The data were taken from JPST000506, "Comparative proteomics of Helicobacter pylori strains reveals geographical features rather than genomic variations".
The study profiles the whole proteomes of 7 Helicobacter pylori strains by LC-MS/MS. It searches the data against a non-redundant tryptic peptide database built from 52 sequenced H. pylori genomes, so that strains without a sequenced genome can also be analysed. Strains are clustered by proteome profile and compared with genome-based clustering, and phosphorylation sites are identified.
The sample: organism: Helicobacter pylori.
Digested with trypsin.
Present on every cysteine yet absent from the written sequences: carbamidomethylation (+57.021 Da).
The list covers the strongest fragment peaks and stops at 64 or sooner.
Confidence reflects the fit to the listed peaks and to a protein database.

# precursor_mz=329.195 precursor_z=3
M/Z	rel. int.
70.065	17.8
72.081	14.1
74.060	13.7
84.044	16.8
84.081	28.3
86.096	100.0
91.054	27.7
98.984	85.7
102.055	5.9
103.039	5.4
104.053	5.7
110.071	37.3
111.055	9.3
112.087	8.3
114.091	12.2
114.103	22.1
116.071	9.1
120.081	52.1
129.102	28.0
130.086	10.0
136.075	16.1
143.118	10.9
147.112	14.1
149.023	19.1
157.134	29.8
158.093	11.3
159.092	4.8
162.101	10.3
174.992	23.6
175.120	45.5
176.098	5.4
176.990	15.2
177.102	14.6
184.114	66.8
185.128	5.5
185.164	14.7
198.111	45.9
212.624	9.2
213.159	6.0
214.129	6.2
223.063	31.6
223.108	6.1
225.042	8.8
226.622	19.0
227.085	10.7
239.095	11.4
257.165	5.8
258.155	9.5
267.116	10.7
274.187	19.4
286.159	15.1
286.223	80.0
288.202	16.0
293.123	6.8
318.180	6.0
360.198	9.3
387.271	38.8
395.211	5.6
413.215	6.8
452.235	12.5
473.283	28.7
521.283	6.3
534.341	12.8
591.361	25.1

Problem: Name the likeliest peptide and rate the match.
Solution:
1. RTHGFLVR	0.99

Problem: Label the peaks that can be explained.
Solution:
  175.120 y1
  274.187 y2
  387.271 y3
  534.341 y4
  591.361 y5
  258.155 b2
  395.211 b3
  198.111 b3++
  452.235 b4
  226.622 b4++
  158.093 y1-NH3
  318.180 int GFL
  72.081 immonium V
  74.060 immonium T
  86.096 immonium L/I
  110.071 immonium H
  112.087 immonium R-NH3
  120.081 immonium F

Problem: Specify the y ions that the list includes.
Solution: y1, y2, y3, y4 and y5.

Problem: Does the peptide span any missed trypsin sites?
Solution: Cleavage did not occur after R1; the total is 1.

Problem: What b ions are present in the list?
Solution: b2, b3 and b4.

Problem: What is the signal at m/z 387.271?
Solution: m/z 387.271 is due to y3, that is, the last 3 residues (LVR), charge 1+.